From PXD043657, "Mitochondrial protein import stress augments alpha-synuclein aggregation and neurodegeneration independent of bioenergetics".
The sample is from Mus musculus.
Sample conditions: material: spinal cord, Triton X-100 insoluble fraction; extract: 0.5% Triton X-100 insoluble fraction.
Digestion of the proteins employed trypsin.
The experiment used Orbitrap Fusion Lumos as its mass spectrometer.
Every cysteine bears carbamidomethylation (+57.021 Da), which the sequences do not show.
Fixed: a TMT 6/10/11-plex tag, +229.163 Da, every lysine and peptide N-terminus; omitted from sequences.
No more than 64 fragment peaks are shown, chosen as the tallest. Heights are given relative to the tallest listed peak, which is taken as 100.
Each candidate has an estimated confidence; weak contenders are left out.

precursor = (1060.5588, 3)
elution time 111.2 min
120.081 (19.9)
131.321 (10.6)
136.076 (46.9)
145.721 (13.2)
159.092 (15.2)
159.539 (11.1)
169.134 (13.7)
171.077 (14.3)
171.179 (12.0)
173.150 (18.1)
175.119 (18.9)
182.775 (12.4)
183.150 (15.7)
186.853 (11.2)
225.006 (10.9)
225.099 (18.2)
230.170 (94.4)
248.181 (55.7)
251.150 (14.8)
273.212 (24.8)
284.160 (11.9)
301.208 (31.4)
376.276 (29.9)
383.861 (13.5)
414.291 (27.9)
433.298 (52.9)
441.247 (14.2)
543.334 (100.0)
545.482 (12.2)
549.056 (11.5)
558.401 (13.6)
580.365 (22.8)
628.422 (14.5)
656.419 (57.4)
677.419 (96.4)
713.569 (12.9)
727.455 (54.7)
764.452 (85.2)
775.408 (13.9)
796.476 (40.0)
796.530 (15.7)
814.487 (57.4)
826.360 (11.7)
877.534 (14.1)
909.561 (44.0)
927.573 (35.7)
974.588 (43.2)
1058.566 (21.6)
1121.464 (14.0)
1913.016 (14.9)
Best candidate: ALELASLGCSSDSYANIHSPISPFGK (confident)
Modifications: only the fixed ones
Formula: C135[13C]8H225N33[15N]2O44S
Calculated monoisotopic mass: 3178.6374 Da
Intensity explained: 71%
Cleavages seen: 14 of 25
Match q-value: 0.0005
Organism: Mus musculus
Neutral mass: 3178.655 Da
Fragment assignments: 376.276 (y1), 433.298 (y2), 580.365 (y3), 677.419 (y4), 764.452 (y5), 877.534 (y6), 974.588 (y7), 301.208 (b1), 414.291 (b2), 543.334 (b3), 656.419 (b4), 727.455 (b5), 814.487 (b6), 927.573 (b7), 796.476 (b6-H2O), 909.561 (b7-H2O), 273.212 (a1), 628.422 (a4), 225.099 (int HS), 251.150 (int IH), 120.081 (Imm-F), 136.076 (Imm-Y), 230.170 (tag ion)